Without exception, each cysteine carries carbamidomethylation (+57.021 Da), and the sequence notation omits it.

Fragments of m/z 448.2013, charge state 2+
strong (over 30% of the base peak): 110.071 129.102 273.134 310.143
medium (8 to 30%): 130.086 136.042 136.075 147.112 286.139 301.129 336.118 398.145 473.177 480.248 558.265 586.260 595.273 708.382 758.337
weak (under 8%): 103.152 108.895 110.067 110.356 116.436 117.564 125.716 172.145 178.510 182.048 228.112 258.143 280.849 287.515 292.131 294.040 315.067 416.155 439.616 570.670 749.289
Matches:
- HYDGLM[Dioxidation]K | good
Modified residues: dioxidation on M6; Elemental formula: C38H58N10O13S; Calculated monoisotopic mass: 894.3906 Da; Error: -2.8 ppm; Share of listed intensity explained: 82%; Backbone bonds with an ion: 6 of 6; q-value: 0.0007; Protein match: Protein translocase subunit SecY (secY, A5FN01); Protein positions: 433-439; Taxon: Flavobacterium johnsoniae; Precursor neutral mass: 894.388 Da
Fragment ions:
110.071	H immonium
129.102	y1-H2O
130.086	y1-NH3
136.075	Y immonium
147.112	y1
273.134	a2
286.139	int(DGL)
292.131	y2-H2O
301.129	b2
310.143	y2
336.118	int(YDG)
398.145	b3-H2O
416.155	b3
473.177	b4
480.248	y4
558.265	a5
586.260	b5
595.273	y5
749.289	b6
758.337	y6

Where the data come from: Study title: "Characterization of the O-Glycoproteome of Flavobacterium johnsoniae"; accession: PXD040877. The sample was sourced from Flavobacterium johnsoniae UW101. Experimental condition: strain: UW101; extract: SDS-PAGE gel bands, trypsin digest. The protein sample was treated with trypsin for digestion. Acquisition instrument: Orbitrap Fusion Lumos.